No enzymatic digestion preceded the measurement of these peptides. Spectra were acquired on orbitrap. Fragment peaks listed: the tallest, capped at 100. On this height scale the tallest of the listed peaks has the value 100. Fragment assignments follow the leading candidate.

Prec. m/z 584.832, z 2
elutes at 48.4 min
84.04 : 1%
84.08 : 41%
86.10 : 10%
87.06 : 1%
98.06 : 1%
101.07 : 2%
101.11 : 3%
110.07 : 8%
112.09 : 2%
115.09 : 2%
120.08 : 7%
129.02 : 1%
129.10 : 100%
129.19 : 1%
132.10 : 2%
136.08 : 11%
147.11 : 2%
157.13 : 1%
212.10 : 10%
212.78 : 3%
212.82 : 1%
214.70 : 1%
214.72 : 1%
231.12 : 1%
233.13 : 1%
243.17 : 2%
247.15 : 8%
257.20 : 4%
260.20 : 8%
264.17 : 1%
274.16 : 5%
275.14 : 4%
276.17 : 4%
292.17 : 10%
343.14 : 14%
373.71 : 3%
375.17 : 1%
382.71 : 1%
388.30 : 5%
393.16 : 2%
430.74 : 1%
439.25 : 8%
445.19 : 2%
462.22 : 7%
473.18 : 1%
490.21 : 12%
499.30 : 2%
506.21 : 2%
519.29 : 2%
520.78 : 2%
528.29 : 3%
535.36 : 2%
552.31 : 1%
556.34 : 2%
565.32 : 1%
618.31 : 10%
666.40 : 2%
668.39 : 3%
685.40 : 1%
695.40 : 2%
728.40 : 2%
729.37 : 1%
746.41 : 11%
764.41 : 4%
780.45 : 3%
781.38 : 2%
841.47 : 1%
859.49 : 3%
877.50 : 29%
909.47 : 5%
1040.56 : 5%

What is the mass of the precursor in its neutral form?
In daltons, 1167.649, from (m/z − 1.00728) × 2.

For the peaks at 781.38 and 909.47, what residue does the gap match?
Measured gap 128.09 versus residue mass 128.09: a match to lysine (K).

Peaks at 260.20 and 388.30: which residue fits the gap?
Gap of 128.10 observed, consistent with residue mass 128.09 for lysine (K).

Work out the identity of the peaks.
- Imm-K-17, 84.08
- Imm-L/I, 86.10
- Imm-N, 87.06
- a1, 101.11
- Imm-F, 120.08
- y1, 132.10
- Imm-Y, 136.08
- y2-17, 243.17
- y2, 260.20
- a2, 264.17
- b2-18, 274.16
- b2-17, 275.14
- b2, 292.17
- int PNM, 343.14
- int YPN, 375.17
- y3, 388.30
- int NMF, 393.16
- y7-17^2+, 430.74
- y7^2+, 439.25
- int PNMF, 490.21
- b8^2+, 519.29
- y8^2+, 520.78
- y4, 535.36
- int PNMFK, 618.31
- y5, 666.40
- int PNMFKK, 746.41
- y6, 780.45
- b6, 781.38
- y7, 877.50
- b7, 909.47
- y8, 1040.56

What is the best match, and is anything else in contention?
KYPNMFKKI
Estimated confidence: very high

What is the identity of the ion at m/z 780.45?
That's y6 at m/z 780.45, in other words the last 6 residues (NMFKKI), charge 1+.

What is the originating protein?
Adenosylhomocysteinase 3 (AHCYL2, Q96HN2), residues 321 to 329.

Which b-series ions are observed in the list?
b2, b6, b7 and b8.

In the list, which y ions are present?
y1, y2, y3, y4, y5, y6, y7 and y8.